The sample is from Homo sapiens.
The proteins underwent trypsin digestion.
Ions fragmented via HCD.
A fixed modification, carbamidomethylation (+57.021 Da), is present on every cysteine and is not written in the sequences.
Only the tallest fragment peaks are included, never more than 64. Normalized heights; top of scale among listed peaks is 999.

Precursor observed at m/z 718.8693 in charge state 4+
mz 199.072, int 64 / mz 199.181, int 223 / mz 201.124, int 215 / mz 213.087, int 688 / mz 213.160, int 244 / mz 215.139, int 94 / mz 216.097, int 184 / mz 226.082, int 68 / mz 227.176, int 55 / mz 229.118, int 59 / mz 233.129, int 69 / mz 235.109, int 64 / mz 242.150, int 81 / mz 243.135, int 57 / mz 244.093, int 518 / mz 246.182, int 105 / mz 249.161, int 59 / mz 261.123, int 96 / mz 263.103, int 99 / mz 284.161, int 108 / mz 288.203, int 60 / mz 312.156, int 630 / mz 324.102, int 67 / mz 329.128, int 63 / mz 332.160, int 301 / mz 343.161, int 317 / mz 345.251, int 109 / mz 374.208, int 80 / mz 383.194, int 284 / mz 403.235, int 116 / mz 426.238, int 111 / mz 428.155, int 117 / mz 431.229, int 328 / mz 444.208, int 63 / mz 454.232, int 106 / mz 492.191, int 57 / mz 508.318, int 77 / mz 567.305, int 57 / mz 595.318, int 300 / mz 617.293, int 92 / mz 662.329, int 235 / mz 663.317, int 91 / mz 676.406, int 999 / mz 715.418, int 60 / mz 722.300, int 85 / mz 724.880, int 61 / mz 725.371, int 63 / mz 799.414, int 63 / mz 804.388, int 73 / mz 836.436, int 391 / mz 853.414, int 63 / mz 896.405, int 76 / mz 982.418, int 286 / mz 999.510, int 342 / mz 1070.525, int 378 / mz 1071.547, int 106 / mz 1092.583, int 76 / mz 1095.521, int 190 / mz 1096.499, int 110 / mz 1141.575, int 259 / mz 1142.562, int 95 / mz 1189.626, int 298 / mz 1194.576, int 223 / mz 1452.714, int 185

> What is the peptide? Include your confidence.
- NEVTYDPYLVLIPDVAAYCPAYVVK [firm, 99%]

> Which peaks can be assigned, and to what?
[(199.181, "int LI-CO"), (201.124, "int VT"), (213.087, "int DP"), (213.160, "int LV"), (216.097, "a2"), (226.082, "b2-H2O"), (227.176, "int LI"), (229.118, "int EV"), (233.129, "int PY-CO"), (235.109, "int AY"), (242.150, "int VAA"), (244.093, "b2"), (246.182, "y2"), (261.123, "int PY"), (312.156, "int PDV"), (324.102, "int YC"), (329.128, "int CPA"), (332.160, "int PAY"), (343.161, "b3"), (345.251, "y3"), (374.208, "int PYL"), (383.194, "int PDVA"), (431.229, "int PAYV"), (444.208, "b4"), (454.232, "int PDVAA"), (492.191, "int AYCP"), (508.318, "y4"), (617.293, "int PDVAAY"), (676.406, "y6"), (722.300, "b6"), (836.436, "y7"), (982.418, "b8"), (999.510, "y8"), (1070.525, "y9"), (1095.521, "b9"), (1141.575, "y10"), (1194.576, "b10"), (1452.714, "y13")]

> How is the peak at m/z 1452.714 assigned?
The ion at m/z 1452.714 is y13, corresponding to the last 13 residues (PDVAAYCPAYVVK), charge 1+.